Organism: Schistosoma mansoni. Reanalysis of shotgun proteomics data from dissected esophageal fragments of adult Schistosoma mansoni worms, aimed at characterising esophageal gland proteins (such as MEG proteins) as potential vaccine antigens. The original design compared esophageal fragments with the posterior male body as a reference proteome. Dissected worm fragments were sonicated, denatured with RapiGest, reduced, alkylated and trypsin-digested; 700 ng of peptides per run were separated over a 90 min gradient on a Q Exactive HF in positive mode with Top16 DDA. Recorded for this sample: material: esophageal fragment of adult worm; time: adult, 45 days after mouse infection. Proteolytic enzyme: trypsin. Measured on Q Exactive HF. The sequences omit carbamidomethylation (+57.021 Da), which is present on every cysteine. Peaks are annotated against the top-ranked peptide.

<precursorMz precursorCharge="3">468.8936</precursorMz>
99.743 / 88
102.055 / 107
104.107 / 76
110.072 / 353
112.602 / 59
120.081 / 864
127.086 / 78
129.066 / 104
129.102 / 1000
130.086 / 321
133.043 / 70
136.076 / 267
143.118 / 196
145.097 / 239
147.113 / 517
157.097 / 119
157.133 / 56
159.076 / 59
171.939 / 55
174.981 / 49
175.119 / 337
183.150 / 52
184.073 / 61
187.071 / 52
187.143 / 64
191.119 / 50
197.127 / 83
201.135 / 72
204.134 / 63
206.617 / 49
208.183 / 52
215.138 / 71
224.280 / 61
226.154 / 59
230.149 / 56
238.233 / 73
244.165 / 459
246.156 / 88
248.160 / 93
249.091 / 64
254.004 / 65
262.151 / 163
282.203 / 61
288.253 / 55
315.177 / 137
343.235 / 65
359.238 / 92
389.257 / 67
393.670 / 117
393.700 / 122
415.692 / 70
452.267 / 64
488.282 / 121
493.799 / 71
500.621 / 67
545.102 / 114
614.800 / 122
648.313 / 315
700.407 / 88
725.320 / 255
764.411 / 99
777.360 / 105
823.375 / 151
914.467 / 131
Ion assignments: 175.119 [y1 +R] | 246.156 [y2 +A] | 359.238 [y3 +L] | 488.282 [y4 +E] | 648.313 [y5 +C] | 777.360 [y6 +E] | 102.055 [E immonium] | 110.072 [H immonium] | 120.081 [F immonium] | 133.043 [C(cam) immonium]
Match: KHNTFECELAR (confidence 0.99)
Monoisotopic mass: 1403.6616 Da; Precursor error: -1.9 ppm; Intensity explained: 26%; From protein: Spectrin beta chain (A0A3Q0KNV9); Organism: Schistosoma mansoni